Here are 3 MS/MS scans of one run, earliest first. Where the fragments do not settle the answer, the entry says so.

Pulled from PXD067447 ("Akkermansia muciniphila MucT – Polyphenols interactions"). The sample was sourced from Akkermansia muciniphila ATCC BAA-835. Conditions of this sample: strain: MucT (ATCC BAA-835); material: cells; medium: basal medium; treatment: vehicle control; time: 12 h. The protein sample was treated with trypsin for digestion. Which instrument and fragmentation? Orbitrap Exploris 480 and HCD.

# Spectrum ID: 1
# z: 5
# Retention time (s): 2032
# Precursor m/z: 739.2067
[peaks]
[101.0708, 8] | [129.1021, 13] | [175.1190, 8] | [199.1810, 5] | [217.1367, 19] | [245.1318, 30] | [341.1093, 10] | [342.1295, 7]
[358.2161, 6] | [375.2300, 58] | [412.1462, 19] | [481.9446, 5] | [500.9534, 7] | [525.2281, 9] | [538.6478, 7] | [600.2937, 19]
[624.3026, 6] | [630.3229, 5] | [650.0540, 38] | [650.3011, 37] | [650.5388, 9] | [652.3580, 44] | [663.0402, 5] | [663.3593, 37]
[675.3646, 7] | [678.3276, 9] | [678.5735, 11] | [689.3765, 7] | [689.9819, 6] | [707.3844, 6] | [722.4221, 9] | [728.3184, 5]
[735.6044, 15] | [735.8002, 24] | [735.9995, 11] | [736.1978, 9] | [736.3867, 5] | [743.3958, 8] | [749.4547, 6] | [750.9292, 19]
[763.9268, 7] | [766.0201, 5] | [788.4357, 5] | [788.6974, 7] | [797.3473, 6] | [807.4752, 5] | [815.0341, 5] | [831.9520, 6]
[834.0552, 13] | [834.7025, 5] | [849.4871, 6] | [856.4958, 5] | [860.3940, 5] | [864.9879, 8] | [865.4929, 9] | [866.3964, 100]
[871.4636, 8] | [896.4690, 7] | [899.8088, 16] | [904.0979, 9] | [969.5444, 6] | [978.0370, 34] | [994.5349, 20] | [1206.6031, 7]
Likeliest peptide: QGGDALVLIKPQFELQPEDIGPGGIVRDPALHRR
Chance of being right: 60%
Matched peaks:
175.1190	y1+
749.4547	y6+
375.2300	y6++
722.4221	y13++
481.9446	y13+++
750.9292	y14++
500.9534	y14+++
807.4752	y15++
538.6478	y15+++
864.9879	y16++
978.0370	y18++
652.3580	y18+++
899.8088	y24+++
341.1093	b4-NH3+
412.1462	b5-NH3+
525.2281	b6-NH3+
624.3026	b7-NH3+
736.3867	b8-H2O+
849.4871	b9-H2O+
101.0708	a1+
735.6044	p-H2O^5
735.8002	p-NH3^5
342.1295	int. PED
735.9995	p-NH3^5 isotope
736.1978	p-NH3^5 2nd isotope
865.4929	y16++ isotope

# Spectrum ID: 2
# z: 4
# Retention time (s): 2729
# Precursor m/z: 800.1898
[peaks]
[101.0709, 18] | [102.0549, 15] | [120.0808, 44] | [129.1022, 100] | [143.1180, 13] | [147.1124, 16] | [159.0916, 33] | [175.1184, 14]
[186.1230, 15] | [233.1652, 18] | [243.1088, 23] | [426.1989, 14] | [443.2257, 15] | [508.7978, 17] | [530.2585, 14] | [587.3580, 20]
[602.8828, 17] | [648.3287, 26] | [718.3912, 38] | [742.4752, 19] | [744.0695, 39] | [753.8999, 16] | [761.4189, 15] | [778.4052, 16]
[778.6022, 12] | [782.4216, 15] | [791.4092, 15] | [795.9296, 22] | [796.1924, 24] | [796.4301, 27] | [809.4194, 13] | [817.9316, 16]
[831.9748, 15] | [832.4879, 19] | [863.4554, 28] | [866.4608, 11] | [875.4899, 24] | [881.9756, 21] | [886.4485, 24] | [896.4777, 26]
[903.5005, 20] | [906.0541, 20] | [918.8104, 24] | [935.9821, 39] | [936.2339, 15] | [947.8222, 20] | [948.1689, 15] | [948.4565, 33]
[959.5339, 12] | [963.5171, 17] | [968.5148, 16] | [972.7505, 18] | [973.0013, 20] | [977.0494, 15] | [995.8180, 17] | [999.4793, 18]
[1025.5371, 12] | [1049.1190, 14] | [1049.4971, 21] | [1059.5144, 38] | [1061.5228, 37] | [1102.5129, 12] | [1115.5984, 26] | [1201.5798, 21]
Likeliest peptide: RLRPIVEQIVSIEESWNGKGQEFLLEK
Chance of being right: 55%
Matched peaks:
147.1124	y1+
963.5171	y8+
175.1184	b4+++
602.8828	b10++
831.9748	b14++
875.4899	b15++
129.1022	y1-H2O+
761.4189	y6-NH3+
959.5339	b16-H2O++
795.9296	p-NH3++++
101.0709	imm(Q)
102.0549	imm(E)
120.0808	imm(F)
159.0916	imm(W)

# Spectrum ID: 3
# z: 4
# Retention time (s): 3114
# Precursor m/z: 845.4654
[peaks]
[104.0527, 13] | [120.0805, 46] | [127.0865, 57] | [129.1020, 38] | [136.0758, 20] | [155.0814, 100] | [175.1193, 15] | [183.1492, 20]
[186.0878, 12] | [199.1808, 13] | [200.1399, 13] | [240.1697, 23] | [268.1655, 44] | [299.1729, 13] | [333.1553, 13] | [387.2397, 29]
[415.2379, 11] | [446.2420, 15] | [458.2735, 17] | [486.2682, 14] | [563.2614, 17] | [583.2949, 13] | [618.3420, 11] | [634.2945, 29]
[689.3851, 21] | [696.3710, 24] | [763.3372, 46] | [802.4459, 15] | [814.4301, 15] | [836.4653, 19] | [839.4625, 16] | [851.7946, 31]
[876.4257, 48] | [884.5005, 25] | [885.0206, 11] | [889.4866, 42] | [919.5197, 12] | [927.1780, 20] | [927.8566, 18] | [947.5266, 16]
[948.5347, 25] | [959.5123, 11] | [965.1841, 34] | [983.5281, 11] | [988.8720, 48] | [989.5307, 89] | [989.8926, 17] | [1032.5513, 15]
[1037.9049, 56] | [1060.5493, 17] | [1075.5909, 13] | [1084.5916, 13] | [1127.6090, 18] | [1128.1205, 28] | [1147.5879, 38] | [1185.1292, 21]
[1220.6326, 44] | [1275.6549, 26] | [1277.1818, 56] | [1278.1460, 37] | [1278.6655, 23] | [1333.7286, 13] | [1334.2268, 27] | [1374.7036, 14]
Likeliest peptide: GPIFANLILADEINRAPAKVQSALLEAMQER
Chance of being right: 99%
Monoisotopic mass: 3377.8129 Da; Order taken from the database: G1-P2, E12-K19, A23-L24, M28-E30
Matched peaks:
175.1193	y1+
563.2614	y4+
634.2945	y5+
763.3372	y6+
876.4257	y7+
1060.5493	y9+
1147.5879	y10+
1275.6549	y11+
1374.7036	y12+
1127.6090	y20++
1185.1292	y21++
1220.6326	y22++
1277.1818	y23++
851.7946	y23+++
1333.7286	y24++
889.4866	y24+++
927.1780	y25+++
965.1841	y26+++
988.8720	y27+++
1037.9049	y28+++
1075.5909	y29+++
155.0814	b2+
268.1655	b3+
415.2379	b4+
486.2682	b5+
583.2949	b6-NH3+
696.3710	b7-NH3+
127.0865	a2+
240.1697	a3+
387.2397	a4+
186.0878	int. AN
200.1399	int. AK
299.1729	int. ANL
333.1553	int. FAN
446.2420	int. IFAN
104.0527	imm(M)
120.0805	imm(F)
1128.1205	y20++ isotope
1334.2268	y24++ isotope